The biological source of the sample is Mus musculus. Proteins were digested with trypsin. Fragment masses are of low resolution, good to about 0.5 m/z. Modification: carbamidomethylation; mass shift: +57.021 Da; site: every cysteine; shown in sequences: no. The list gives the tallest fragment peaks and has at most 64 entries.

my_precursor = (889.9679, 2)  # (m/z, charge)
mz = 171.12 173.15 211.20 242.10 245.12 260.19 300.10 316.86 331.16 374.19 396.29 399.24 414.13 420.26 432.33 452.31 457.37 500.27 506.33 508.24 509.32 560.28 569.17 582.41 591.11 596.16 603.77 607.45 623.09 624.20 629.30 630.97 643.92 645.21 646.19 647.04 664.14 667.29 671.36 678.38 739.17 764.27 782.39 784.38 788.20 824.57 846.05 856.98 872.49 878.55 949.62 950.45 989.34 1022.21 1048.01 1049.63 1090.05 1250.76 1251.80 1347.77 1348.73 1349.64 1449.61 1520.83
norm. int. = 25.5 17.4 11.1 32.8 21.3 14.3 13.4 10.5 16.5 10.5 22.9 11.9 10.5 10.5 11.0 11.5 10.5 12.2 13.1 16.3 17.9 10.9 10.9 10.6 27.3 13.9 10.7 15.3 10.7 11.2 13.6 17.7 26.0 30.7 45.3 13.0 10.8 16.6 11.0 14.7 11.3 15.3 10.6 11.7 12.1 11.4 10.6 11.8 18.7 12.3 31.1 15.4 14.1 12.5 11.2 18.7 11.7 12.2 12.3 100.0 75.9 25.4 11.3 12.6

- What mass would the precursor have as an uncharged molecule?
  Multiplying (m/z − 1.00728) by 2 gives a neutral mass of 1777.921 Da.

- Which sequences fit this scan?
  STAATPSDVASLATAIFR
Assignment confidence: 0.99

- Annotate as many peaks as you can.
  171.12 b2-H2O; 242.10 b3-H2O; 260.19 b3; 331.16 b4; 432.33 b5; 506.33 y4; 582.41 y11²⁺; 607.45 y5; 678.38 y6; 878.55 y8; 949.62 y9; 950.45 y9+i; 1250.76 y12; 1347.77 y13; 1348.73 y13+i

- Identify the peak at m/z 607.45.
  Peak at m/z 607.45, assigned y5: the last 5 residues (TAIFR), charge 1+.

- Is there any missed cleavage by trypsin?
  None present.

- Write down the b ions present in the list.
  b3, b4 and b5.

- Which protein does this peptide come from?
  Agrin (Agrn, A2ASQ1), residues 925 to 942.